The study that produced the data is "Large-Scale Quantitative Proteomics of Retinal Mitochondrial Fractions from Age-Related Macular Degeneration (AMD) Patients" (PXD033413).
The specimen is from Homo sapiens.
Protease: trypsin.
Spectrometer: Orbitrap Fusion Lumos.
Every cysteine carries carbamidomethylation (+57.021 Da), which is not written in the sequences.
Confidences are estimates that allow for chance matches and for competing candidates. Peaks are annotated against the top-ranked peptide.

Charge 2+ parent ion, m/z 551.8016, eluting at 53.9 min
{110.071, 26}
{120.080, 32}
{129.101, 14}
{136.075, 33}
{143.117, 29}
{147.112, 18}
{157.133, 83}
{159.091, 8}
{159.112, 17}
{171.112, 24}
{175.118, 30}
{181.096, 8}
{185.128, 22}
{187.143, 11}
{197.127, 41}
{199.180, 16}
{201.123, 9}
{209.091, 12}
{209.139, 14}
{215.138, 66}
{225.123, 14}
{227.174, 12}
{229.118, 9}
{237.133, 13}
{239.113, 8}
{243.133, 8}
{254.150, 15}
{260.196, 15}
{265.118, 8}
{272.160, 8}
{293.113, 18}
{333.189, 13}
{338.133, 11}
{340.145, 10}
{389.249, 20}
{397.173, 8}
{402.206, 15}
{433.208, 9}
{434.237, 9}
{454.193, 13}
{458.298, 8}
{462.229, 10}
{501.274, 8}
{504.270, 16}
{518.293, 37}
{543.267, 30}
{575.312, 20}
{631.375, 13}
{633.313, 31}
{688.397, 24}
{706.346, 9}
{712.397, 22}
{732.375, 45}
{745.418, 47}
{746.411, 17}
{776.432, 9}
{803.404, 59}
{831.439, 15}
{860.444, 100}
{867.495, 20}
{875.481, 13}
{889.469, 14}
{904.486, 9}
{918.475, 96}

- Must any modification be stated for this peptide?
  No, none to report.

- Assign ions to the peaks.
  918.48 [y8] | 157.13 [a2] | 732.38 [y6] | 633.31 [y5] | 185.13 [b2] | 147.11 [y1] | 504.27 [y4] | 260.20 [y2] | 254.15 [b3-H2O] | 831.44 [y7] | 129.10 [y1-H2O] | 272.16 [b3]

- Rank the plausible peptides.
  * AISVVEEDLK	99%

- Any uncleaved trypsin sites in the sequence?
  Zero missed sites.

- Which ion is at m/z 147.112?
  It is y1 at m/z 147.112: the last residue (K), charge 1+.

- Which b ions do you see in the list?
  b2 and b3.